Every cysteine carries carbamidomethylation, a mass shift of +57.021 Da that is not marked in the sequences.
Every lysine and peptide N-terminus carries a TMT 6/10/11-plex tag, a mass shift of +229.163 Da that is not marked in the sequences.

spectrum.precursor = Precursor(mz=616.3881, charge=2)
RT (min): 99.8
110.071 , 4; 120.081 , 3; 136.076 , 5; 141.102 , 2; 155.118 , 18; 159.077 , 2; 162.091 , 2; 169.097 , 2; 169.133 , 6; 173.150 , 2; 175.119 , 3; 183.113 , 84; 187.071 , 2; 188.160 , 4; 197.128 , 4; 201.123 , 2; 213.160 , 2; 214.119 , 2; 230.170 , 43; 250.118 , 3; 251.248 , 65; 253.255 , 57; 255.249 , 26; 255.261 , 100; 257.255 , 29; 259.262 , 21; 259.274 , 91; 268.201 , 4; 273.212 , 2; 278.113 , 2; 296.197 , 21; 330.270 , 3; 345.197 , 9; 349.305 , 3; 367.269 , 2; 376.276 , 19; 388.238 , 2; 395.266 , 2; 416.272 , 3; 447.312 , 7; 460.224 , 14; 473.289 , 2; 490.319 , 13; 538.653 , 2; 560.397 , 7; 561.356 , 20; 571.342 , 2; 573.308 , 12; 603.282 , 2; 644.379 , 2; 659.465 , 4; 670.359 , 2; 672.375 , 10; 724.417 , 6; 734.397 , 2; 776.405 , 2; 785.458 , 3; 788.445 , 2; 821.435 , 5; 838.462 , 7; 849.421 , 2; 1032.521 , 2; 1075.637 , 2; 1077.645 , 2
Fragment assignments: 376.276 y_1 +K, 447.312 y_2 +A, 560.397 y_3 +I, 659.465 y_4 +V, 345.197 b_1 +D, 460.224 b_2 +D, 573.308 b_3 +I, 672.375 b_4 +V, 785.458 b_5 +I, 644.379 a_4, 230.170 cleaved tag
Peptide: DDIVIAK
Confidence: 0.90
Mods: only the fixed ones
Molecular formula: C50[13C]8H100N10[15N]2O16
Mass error: +2.2 ppm
Explained intensity: 16%
Bond coverage: 6 of 6
Neutral mass: 1230.762 Da
Order taken from the database: none

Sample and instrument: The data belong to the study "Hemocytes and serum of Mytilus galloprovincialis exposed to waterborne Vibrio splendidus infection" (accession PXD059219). Source species: Mytilus galloprovincialis. Experimental condition: run type: fraction series; material: hemocytes; tmt mix: 5 control and 5 Vibrio splendidus infected pools; fraction: high pH fraction 4. For digestion, trypsin was used. Acquisition instrument: LTQ Orbitrap Elite.